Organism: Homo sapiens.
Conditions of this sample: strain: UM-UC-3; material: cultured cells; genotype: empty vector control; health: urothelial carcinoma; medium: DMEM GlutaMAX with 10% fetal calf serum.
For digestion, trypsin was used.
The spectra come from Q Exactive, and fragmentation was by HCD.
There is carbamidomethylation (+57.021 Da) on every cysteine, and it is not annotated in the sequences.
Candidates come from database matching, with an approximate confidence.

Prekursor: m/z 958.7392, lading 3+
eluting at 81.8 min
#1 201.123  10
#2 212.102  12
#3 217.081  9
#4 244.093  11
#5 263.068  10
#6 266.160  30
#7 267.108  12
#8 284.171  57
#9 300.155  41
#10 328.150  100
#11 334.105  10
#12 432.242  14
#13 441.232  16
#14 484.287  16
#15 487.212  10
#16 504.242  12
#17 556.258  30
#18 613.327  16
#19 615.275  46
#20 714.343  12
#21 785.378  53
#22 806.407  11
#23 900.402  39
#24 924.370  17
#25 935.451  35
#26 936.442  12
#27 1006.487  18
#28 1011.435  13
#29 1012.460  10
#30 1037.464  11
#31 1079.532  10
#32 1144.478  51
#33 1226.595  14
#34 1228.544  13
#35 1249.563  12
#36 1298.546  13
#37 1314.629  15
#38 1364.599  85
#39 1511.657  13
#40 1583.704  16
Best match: unidentified
Precursor neutral mass: 2873.196 Da